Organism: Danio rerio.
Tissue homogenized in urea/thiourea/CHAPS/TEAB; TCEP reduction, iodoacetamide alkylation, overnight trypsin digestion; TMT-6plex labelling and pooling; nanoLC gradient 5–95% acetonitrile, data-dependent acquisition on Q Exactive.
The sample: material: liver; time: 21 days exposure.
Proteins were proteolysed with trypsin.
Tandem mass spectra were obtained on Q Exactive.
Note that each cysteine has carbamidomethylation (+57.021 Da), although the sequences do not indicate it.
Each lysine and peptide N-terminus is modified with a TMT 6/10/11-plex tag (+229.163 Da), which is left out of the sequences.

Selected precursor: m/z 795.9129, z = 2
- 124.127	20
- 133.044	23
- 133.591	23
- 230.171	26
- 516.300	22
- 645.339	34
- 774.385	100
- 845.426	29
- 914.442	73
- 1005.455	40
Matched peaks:
* 516.30 = b4+
* 645.34 = b5+ +E
* 774.39 = b6+ +E
* 845.43 = b7+ +A
* 1005.46 = b8+ +C
* 133.04 = Imm-C(cam)
* 230.17 = cleaved tag
First choice: GAGTEEACLIDIL
Probability correct: 90%
Modifications: only the fixed ones | Chemical formula: C65[13C]4H116N15[15N]O24S | Monoisotopic mass: 1589.8174 Da | Precursor mass error: -3.8 ppm | Backbone bonds with an ion: 5 of 12 | From protein: Annexin A4 isoform X1 (anxa4, A0AC58GJ28) | Residues: 103-115 | Species: Danio rerio | Specificity: one end was not made by the enzyme | Order taken from the database: G1-T4, L9-L13